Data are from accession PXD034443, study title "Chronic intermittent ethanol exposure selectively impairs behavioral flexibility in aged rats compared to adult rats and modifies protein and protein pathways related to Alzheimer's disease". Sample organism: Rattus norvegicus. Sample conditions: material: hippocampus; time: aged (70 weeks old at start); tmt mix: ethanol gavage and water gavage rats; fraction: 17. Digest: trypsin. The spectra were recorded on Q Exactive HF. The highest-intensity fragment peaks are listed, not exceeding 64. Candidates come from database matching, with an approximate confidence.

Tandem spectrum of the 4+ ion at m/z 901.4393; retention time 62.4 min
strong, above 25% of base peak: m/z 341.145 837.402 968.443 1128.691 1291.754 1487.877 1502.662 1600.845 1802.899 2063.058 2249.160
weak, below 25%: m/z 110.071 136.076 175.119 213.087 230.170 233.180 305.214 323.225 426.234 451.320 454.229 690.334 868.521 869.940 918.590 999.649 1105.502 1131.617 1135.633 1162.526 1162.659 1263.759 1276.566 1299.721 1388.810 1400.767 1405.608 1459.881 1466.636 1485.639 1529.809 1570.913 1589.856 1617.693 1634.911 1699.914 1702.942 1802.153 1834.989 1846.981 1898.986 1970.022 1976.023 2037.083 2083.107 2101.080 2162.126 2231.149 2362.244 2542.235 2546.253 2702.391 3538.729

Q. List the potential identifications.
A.
- (+304.21)-YK(+304.21)VEYPVM(+15.99)YSTDPENGHMFNC(+57.02)IQR: 0.99

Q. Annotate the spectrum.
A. 175.12 (y1); 690.33 (y5); 837.40 (y6); 968.44 (y7); 1105.50 (y8); 1162.53 (y9); 1276.57 (y10); 1405.61 (y11); 1502.66 (y12); 1617.69 (y13); 999.65 (b3); 1128.69 (b4); 1291.75 (b5); 1388.81 (b6); 1487.88 (b7); 1634.91 (b8); 2101.08 (b12); 1485.64 (y12-NH3); 1570.91 (b8-CH4SO); 2037.08 (b12-CH4SO); 1263.76 (a5); 1459.88 (a7); 213.09 (int. DP); 341.15 (int. PEN); 110.07 (imm. H); 136.08 (imm. Y); 305.21 (intact tag)

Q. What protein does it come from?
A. Microsomal glutathione S-transferase 3 (Mgst3, D4ADS4), residues 105 to 128.

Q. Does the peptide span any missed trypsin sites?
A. Missed sites: 1, after K2.